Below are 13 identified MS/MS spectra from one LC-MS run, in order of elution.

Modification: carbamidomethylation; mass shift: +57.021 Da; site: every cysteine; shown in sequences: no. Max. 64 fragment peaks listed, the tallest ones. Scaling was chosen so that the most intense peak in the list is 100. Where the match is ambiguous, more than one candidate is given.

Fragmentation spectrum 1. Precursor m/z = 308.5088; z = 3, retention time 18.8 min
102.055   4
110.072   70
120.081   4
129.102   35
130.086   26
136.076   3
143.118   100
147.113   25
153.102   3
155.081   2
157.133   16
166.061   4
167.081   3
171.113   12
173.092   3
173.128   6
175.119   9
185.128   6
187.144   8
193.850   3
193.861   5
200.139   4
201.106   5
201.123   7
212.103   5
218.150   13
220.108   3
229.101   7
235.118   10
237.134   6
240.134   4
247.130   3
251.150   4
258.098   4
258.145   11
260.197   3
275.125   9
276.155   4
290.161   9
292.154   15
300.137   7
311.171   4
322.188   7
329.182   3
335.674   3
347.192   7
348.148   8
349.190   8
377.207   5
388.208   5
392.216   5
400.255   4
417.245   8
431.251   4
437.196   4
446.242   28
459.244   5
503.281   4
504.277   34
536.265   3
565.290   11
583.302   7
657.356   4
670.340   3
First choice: GIAVHPMAK (firm)
Elemental formula: C41H70N12O10S
Bond coverage: 6 of 8
Observed mass: 922.505 Da
Annotated peaks: 110.07 [imm(H)], 129.10 [y1-H2O+], 130.09 [y1-NH3+], 143.12 [a2+], 147.11 [y1+], 153.10 [b2-H2O+], 157.13 [int IA-CO], 171.11 [b2+], 185.13 [int IA], 200.14 [y2-H2O+], 201.11 [int PM-CO], 201.12 [y2-NH3+], 218.15 [y2+], 229.10 [int PM], 235.12 [int HP], 237.13 [int VH], 292.15 [y5++], 300.14 [int PMA], 349.19 [y3+], 377.21 [y7++], 437.20 [int HPMA], 446.24 [y4+], 583.30 [y5+]

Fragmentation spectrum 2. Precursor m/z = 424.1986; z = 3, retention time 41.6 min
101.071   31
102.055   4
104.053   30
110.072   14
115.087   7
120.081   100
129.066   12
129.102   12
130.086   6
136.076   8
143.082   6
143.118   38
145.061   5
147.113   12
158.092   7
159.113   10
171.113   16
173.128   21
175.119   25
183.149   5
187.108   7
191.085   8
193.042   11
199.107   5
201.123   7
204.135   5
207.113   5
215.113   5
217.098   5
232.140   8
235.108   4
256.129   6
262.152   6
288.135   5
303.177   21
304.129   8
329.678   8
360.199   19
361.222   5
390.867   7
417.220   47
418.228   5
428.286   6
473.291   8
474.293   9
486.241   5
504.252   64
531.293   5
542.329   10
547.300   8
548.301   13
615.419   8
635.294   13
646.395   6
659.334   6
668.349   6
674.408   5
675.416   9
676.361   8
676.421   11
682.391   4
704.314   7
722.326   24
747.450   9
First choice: GAFSSVSMSGGAGR (firm)
Elemental formula: C51H83N17O19S
Bond coverage: 9 of 13
Observed mass: 1269.574 Da
Annotated peaks: 101.07 [a2+], 104.05 [imm(M)], 120.08 [imm(F)], 129.07 [b2+], 145.06 [int SG], 158.09 [y1-NH3+], 159.11 [int SV-CO], 175.12 [y1+], 187.11 [int SV], 207.11 [int FS-CO], 215.11 [y2-NH3+], 217.10 [int FS-H2O], 232.14 [y2+], 235.11 [int FS], 303.18 [y3+], 360.20 [y4+], 417.22 [y5+], 486.24 [y6-H2O+], 504.25 [y6+], 635.29 [y7+], 704.31 [y8-H2O+], 722.33 [y8+]

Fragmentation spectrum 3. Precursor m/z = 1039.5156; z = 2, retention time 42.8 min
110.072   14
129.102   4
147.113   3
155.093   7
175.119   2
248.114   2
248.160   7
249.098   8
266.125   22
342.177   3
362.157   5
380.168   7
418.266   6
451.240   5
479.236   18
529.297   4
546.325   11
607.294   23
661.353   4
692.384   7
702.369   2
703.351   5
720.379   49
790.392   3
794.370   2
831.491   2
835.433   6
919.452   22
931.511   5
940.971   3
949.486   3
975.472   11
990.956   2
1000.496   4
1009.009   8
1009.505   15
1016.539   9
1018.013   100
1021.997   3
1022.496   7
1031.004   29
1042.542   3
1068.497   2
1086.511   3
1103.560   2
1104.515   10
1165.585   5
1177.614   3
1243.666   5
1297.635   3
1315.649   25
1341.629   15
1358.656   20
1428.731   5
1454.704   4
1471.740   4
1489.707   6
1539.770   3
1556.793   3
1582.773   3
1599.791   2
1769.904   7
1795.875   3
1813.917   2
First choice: HQNVQLPR(+0.98)EGQEDQGLTK (firm)
Elemental formula: C86H140N28O32
Bond coverage: 13 of 17
Observed mass: 2077.017 Da
Annotated peaks: 110.07 [imm(H)], 129.10 [y1-H2O+], 147.11 [y1+], 248.11 [b2-H2O+], 248.16 [y2+], 249.10 [b2-NH3+], 266.13 [b2+], 342.18 [int QNV], 362.16 [b3-H2O+], 380.17 [b3+], 418.27 [y4+], 451.24 [a4+], 479.24 [b4+], 529.30 [y5-NH3+], 546.33 [y5+], 607.29 [b5+], 661.35 [y6+], 692.38 [a6+], 702.37 [b6-H2O+], 703.35 [b6-NH3+], 720.38 [b6+], 790.39 [y7+], 975.47 [y9+], 1031.00 [prec-NH3++], 1086.51 [y10-H2O+], 1103.56 [b9+], 1104.52 [y10+], 1341.63 [y12-NH3+], 1358.66 [y12+], 1454.70 [y13-NH3+], 1471.74 [y13+], 1582.77 [y14-NH3+], 1599.79 [y14+], 1795.88 [y16-NH3+]

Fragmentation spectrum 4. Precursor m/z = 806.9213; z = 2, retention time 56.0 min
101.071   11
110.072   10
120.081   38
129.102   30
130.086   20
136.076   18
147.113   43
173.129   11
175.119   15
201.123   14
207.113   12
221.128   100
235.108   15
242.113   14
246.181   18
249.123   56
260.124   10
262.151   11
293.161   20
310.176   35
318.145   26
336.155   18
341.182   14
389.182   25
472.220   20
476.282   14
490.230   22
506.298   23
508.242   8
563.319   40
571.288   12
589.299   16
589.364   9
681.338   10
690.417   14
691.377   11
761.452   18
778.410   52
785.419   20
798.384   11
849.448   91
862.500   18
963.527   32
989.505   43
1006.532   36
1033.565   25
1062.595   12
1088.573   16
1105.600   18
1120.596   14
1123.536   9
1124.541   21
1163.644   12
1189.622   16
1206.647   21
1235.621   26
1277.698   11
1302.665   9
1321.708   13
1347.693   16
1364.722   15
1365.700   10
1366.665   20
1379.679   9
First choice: TFSATVR(+0.98)ASQGPVYK (firm)
Elemental formula: C72H113N19O23
Bond coverage: 12 of 14
Observed mass: 1611.828 Da
Annotated peaks: 101.07 [imm(Q)], 120.08 [imm(F)], 129.10 [y1-H2O+], 130.09 [y1-NH3+], 136.08 [imm(Y)], 147.11 [y1+], 173.13 [int TV-CO], 201.12 [int TV], 207.11 [int FS-CO], 221.13 [a2+], 235.11 [int FS], 242.11 [int SAT-H2O], 249.12 [b2+], 260.12 [int SAT], 310.18 [y2+], 318.15 [b3-H2O+], 336.16 [b3+], 389.18 [b4-H2O+], 490.23 [b5-H2O+], 506.30 [y4+], 508.24 [b5+], 563.32 [y5+], 589.30 [b6-H2O+], 691.38 [y6+], 778.41 [y7+], 849.45 [y8+], 989.51 [y9-NH3+], 1006.53 [y9+], 1088.57 [y10-NH3+], 1105.60 [y10+], 1189.62 [y11-NH3+], 1206.65 [y11+], 1347.69 [y13-NH3+], 1364.72 [y13+]

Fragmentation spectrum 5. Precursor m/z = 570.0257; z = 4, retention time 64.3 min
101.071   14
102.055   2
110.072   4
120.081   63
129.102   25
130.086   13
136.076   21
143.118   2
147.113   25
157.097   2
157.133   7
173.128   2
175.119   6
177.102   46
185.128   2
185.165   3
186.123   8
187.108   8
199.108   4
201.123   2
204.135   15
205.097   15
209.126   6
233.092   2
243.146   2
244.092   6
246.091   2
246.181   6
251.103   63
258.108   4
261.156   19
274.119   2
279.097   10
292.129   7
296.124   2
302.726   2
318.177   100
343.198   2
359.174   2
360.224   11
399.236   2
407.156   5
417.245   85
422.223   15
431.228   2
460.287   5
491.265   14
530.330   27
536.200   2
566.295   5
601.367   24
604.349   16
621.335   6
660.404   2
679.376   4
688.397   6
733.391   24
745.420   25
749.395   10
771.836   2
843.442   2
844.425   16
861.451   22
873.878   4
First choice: (+42.01)-QQCVRGGPRGFSCGSAIVGGGK (good)
Elemental formula: C93H153N33O30S2
Bond coverage: 9 of 21
Observed mass: 2276.074 Da
Annotated peaks: 101.07 [imm(Q)], 120.08 [imm(F)], 129.10 [y1-H2O+], 130.09 [y1-NH3+], 147.11 [y1+], 157.10 [int VG], 157.13 [int AI-CO], 177.10 [int GF-CO], 185.13 [int AI], 186.12 [y2-H2O+], 187.11 [y2-NH3+], 204.14 [y2+], 205.10 [int GF], 209.13 [y5++], 243.15 [y3-H2O+], 261.16 [y3+], 274.12 [int GFS-H2O], 292.13 [int GFS], 318.18 [y4+], 417.25 [y5+], 530.33 [y6+], 601.37 [y7+], 688.40 [y8+], 745.42 [y9+]

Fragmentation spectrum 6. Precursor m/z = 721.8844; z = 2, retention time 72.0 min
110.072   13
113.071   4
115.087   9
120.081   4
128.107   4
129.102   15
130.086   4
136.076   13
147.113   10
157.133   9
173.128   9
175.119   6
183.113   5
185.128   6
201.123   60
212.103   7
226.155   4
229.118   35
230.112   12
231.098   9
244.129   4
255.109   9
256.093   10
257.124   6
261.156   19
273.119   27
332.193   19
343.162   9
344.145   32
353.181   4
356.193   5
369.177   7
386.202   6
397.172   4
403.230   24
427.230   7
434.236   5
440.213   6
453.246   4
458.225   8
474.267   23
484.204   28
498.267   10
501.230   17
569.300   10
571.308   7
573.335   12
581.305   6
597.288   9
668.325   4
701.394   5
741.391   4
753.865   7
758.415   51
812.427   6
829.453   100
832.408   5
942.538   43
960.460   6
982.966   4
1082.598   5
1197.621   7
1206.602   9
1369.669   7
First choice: DLDR(+0.98)IAGQVAAANK (firm)
Elemental formula: C60H103N19O22
Bond coverage: 12 of 13
Observed mass: 1441.754 Da
Annotated peaks: 129.10 [y1-H2O+], 130.09 [y1-NH3+], 147.11 [y1+], 157.13 [int IA-CO], 185.13 [int IA], 201.12 [a2+], 229.12 [b2+], 244.13 [y2-NH3+], 257.12 [int AGQ], 261.16 [y2+], 273.12 [int DR(+0.98)], 332.19 [y3+], 344.15 [b3+], 356.19 [int AGQV], 386.20 [y4-NH3+], 403.23 [y4+], 474.27 [y5+], 484.20 [b4-NH3+], 501.23 [b4+], 573.34 [y6+], 597.29 [b5-NH3+], 668.33 [b6-NH3+], 701.39 [y7+], 741.39 [y8-NH3+], 758.42 [y8+], 812.43 [y9-NH3+], 829.45 [y9+], 942.54 [y10+], 1082.60 [y11-NH3+], 1197.62 [y12-NH3+]

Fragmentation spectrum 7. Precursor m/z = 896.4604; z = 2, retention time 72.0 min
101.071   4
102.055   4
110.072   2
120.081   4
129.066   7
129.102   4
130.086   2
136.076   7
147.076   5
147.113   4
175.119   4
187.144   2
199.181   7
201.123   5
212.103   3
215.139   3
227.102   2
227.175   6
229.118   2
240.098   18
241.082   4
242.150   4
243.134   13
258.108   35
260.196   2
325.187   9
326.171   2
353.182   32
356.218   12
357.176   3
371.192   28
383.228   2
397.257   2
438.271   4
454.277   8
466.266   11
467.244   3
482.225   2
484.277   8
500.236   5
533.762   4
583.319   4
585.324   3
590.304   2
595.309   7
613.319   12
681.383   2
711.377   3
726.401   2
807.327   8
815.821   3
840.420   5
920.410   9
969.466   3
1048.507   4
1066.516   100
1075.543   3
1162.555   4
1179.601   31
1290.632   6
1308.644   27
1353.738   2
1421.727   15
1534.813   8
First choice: EQLLELPEQ(+0.98)QEGHLK (good); EQLLELPEQQ(+0.98)EGHLK (speculative)
Elemental formula: C78H126N20O28
Bond coverage: 13 of 14
Observed mass: 1790.906 Da
Annotated peaks for the leading candidate: 101.07 [imm(Q)], 102.06 [a1+], 110.07 [imm(H)], 129.10 [y1-H2O+], 130.09 [y1-NH3+], 147.11 [y1+], 199.18 [int LL-CO], 215.14 [int LE-CO], 227.10 [int PE], 227.18 [int LL], 240.10 [b2-H2O+], 241.08 [b2-NH3+], 242.15 [int QL], 243.13 [int LE], 258.11 [b2+], 260.20 [y2+], 353.18 [b3-H2O+], 356.22 [int LLE], 371.19 [b3+], 397.26 [y3+], 454.28 [y4+], 466.27 [b4-H2O+], 484.28 [b4+], 533.76 [y9++], 583.32 [y5+], 585.32 [a5+], 590.30 [y10++], 595.31 [b5-H2O+], 613.32 [b5+], 711.38 [y6+], 726.40 [b6+], 840.42 [y7+], 969.47 [y8+], 1048.51 [y9-H2O+], 1066.52 [y9+], 1179.60 [y10+], 1290.63 [y11-H2O+], 1308.64 [y11+], 1421.73 [y12+], 1534.81 [y13+]

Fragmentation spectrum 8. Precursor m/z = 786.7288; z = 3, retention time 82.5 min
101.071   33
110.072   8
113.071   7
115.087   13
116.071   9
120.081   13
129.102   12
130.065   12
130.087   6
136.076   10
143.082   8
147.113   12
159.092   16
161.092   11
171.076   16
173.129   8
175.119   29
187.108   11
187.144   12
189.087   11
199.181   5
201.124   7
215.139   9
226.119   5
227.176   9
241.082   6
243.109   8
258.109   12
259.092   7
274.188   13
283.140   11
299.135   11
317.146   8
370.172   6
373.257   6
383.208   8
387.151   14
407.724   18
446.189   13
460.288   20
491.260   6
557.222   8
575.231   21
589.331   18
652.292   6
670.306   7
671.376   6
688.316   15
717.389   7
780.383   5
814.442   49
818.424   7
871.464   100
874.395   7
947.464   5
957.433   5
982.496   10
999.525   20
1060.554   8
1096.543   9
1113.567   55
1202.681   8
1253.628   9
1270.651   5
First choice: STQEEIWTLR(+0.98)NQGPQESVVR (firm)
Elemental formula: C100H160N30O36
Bond coverage: 17 of 19
Observed mass: 2357.165 Da
Annotated peaks: 101.07 [imm(Q)], 159.09 [imm(W)], 161.09 [a2+], 171.08 [b2-H2O+], 175.12 [y1+], 187.11 [int SV], 187.14 [int TL-CO], 189.09 [b2+], 215.14 [int TL], 226.12 [int PQ], 241.08 [int EE-H2O], 243.11 [int NQ], 258.11 [int QE], 259.09 [int EE], 274.19 [y2+], 283.14 [int QGP], 299.14 [b3-H2O+], 317.15 [b3+], 373.26 [y3+], 387.15 [int QEE], 407.72 [y7++], 446.19 [b4+], 460.29 [y4+], 491.26 [y9-H2O++], 557.22 [b5-H2O+], 575.23 [b5+], 589.33 [y5+], 670.31 [b6-H2O+], 688.32 [b6+], 717.39 [y6+], 814.44 [y7+], 871.46 [y8+], 874.40 [b7+], 957.43 [b8-H2O+], 982.50 [y9-NH3+], 999.53 [y9+], 1096.54 [y10-NH3+], 1113.57 [y10+], 1253.63 [y11-NH3+], 1270.65 [y11+]

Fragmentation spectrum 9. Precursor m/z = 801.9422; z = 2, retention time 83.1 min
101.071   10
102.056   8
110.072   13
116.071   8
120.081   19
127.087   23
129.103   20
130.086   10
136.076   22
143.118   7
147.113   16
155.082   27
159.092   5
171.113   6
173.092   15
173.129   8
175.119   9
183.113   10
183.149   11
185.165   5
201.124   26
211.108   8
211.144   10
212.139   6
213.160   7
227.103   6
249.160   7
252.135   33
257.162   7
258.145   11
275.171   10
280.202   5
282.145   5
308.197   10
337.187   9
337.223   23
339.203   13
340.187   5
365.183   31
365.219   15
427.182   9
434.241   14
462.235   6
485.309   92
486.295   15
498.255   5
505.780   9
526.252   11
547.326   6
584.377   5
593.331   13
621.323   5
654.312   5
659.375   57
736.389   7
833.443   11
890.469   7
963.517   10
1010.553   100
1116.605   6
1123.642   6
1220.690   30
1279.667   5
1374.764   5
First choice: EVGPPLPQ(+0.98)EAVPLQK (firm)
Elemental formula: C73H119N17O23
Bond coverage: 9 of 14
Observed mass: 1601.870 Da
Annotated peaks: 101.07 [imm(Q)], 102.06 [a1+], 127.09 [int GP-CO], 129.10 [y1-H2O+], 130.09 [y1-NH3+], 143.12 [int AV-CO], 147.11 [y1+], 155.08 [int GP], 171.11 [int AV], 183.15 [int PL-CO], 201.12 [a2+], 211.11 [b2-H2O+], 211.14 [int PL], 227.10 [int PQ(+0.98)], 252.14 [int GPP], 257.16 [y2-H2O+], 258.15 [a3+], 275.17 [y2+], 308.20 [int PPL], 339.20 [int PLQ], 340.19 [int LPQ(+0.98)], 365.18 [b4-H2O+], 365.22 [int GPPL], 427.18 [int PQ(+0.98)EA], 462.24 [b5-H2O+], 485.31 [y4+], 505.78 [y9++], 526.25 [int PQ(+0.98)EAV], 584.38 [y5+], 593.33 [b6+], 659.38 [y12++], 1010.55 [y9+], 1123.64 [y10+], 1220.69 [y11+], 1374.76 [y13+]

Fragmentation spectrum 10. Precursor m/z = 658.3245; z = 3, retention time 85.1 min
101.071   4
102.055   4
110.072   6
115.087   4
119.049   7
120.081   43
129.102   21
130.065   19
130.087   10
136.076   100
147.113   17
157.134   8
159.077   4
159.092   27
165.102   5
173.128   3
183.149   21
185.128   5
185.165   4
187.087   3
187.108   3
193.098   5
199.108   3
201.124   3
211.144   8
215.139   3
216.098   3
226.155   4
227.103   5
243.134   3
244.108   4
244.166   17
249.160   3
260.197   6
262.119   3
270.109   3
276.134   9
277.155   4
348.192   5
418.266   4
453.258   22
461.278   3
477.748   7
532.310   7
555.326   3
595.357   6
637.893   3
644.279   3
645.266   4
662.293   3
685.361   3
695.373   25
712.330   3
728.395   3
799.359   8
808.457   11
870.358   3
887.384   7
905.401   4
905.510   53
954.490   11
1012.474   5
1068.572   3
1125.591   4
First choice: FQAGNGSWGYPIYNGTLK (firm)
Elemental formula: C92H129N23O26
Bond coverage: 11 of 17
Observed mass: 1971.952 Da
Annotated peaks: 101.07 [imm(Q)], 120.08 [imm(F)], 129.10 [y1-H2O+], 130.09 [y1-NH3+], 136.08 [imm(Y)], 147.11 [y1+], 159.08 [int GT], 159.09 [imm(W)], 183.15 [int PI-CO], 201.12 [y4-NH3++], 211.14 [int PI], 215.14 [int TL], 244.11 [int WG], 249.16 [int IY-CO], 260.20 [y2+], 276.13 [b2+], 277.16 [int IY], 348.19 [y6++], 418.27 [y4+], 453.26 [y8++], 532.31 [y5+], 644.28 [b7-H2O+], 645.27 [b7-NH3+], 662.29 [b7+], 695.37 [y6+], 808.46 [y7+], 887.38 [b9-H2O+], 905.51 [y8+], 1068.57 [y9+], 1125.59 [y10+]

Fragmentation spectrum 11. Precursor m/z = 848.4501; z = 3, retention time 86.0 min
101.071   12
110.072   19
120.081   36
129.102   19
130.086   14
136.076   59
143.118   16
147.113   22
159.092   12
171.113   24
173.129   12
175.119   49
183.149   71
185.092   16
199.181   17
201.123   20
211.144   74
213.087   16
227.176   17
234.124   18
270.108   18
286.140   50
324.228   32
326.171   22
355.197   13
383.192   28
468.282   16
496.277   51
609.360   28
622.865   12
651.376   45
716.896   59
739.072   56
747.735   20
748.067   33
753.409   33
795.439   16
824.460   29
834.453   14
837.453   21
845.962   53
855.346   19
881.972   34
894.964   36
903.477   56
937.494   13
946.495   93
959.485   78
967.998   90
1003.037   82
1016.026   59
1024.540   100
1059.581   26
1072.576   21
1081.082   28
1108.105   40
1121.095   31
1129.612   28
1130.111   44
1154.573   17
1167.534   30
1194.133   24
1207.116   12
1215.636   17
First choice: IGDPLLEDTR(+0.98)MGPLINRPHLER (firm)
Elemental formula: C110H183N33O34S
Bond coverage: 13 of 21
Observed mass: 2542.328 Da
Annotated peaks: 110.07 [imm(H)], 143.12 [a2+], 171.11 [b2+], 175.12 [y1+], 183.15 [int PL-CO], 185.09 [int DP-CO], 199.18 [int LL-CO], 211.14 [int PL], 213.09 [int DP], 227.18 [int LL], 270.11 [int GDP], 286.14 [b3+], 324.23 [int PLL], 326.17 [int DPL], 355.20 [a4+], 383.19 [b4+], 468.28 [a5+], 496.28 [b5+], 609.36 [b6+], 622.87 [y10++], 651.38 [y11++], 716.90 [y12++], 753.41 [y19+++], 795.44 [y13++], 837.45 [y14-NH3++], 845.96 [y14++], 894.96 [y15-NH3++], 903.48 [y15++], 959.49 [y16-NH3++], 968.00 [y16++], 1016.03 [y17-NH3++], 1024.54 [y17++], 1072.58 [y18-NH3++], 1081.08 [y18++], 1121.10 [y19-NH3++], 1129.61 [y19++], 1130.11 [y19++ isotope], 1207.12 [y21-NH3++], 1215.64 [y21++]

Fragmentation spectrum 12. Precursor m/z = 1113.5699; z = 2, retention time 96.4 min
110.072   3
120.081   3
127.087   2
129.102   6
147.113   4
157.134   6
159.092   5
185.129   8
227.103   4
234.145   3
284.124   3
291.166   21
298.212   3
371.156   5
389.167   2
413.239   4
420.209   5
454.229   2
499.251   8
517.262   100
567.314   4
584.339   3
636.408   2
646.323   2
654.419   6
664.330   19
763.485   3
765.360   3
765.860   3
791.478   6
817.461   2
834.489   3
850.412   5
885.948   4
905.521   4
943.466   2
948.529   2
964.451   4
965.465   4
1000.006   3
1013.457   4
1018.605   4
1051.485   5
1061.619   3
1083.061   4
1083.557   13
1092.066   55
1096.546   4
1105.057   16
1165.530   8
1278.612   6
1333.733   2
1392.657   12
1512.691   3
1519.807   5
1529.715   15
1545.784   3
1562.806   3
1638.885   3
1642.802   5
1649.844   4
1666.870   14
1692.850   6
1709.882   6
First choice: (+43.01)-AILDKLHNLNSNWFPEGSK (good)
Elemental formula: C100H152N28O30
Bond coverage: 17 of 18
Observed mass: 2225.125 Da
Annotated peaks: 110.07 [imm(H)], 120.08 [imm(F)], 129.10 [y1-H2O+], 147.11 [y1+], 159.09 [imm(W)], 227.10 [int PE], 234.15 [y2+], 284.12 [int PEG], 291.17 [y3+], 371.16 [int PEGS], 420.21 [y4+], 499.25 [y5-H2O+], 517.26 [y5+], 567.31 [b5-NH3+], 584.34 [b5+], 646.32 [y6-H2O+], 664.33 [y6+], 765.36 [y13++], 765.86 [y13++ isotope], 817.46 [b7-NH3+], 834.49 [b7+], 850.41 [y7+], 885.95 [y15++], 943.47 [y16++], 948.53 [b8+], 964.45 [y8+], 1000.01 [y17++], 1051.49 [y9+], 1061.62 [b9+], 1105.06 [prec-NH3++], 1165.53 [y10+], 1278.61 [y11+], 1392.66 [y12+], 1512.69 [y13-NH3+], 1529.72 [y13+], 1545.78 [b13-NH3+], 1562.81 [b13+], 1642.80 [y14+], 1692.85 [b14-NH3+], 1709.88 [b14+]

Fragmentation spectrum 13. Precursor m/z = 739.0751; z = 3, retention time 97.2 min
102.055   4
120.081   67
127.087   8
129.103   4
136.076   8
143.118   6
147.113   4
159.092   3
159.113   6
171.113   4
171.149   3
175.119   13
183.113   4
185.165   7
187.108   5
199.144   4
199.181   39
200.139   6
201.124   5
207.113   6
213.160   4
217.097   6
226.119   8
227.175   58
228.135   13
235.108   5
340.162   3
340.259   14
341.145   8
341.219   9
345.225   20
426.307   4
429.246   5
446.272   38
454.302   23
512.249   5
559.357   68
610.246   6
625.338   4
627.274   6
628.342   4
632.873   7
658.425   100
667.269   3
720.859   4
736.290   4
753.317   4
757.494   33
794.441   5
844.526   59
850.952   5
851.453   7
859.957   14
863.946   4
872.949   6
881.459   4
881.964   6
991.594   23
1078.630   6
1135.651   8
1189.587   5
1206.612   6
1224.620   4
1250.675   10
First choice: ILLNPQDK(+43.01)DGSFSVVITGLR (firm)
Elemental formula: C98H163N27O31
Bond coverage: 15 of 19
Observed mass: 2214.203 Da
Annotated peaks: 120.08 [imm(F)], 143.12 [int GL-CO], 159.11 [int SV-CO], 171.11 [int GL], 171.15 [int VV-CO], 175.12 [y1+], 185.17 [int VI-CO], 187.11 [int SV], 199.14 [int VV], 199.18 [a2+], 200.14 [int LN-CO], 207.11 [int SF-CO], 213.16 [int VI], 217.10 [int SF-H2O], 226.12 [int PQ], 227.18 [b2+], 228.14 [int LN], 235.11 [int SF], 340.16 [int NPQ], 340.26 [b3+], 341.15 [int PQD], 341.22 [int LLN], 345.23 [y3+], 426.31 [a4+], 429.25 [y4-NH3+], 446.27 [y4+], 454.30 [b4+], 512.25 [int PQDK(+43.01)], 559.36 [y5+], 627.27 [int PQDK(+43.01)D], 658.43 [y6+], 720.86 [b13-H2O++], 757.49 [y7+], 794.44 [b7+], 844.53 [y8+], 872.95 [y16-NH3++], 881.46 [y16++], 881.96 [y16++ isotope], 991.59 [y9+], 1078.63 [y10+], 1135.65 [y11+], 1206.61 [b11-H2O+], 1224.62 [b11+], 1250.68 [y12+]

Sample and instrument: organism=Homo sapiens. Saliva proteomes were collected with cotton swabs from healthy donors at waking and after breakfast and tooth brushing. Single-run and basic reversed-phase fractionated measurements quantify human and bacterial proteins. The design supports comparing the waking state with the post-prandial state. Sample conditions: material: saliva; clinical group: healthy; fraction: 6. The protein sample was treated with trypsin for digestion. The peptide ions were fragmented by HCD.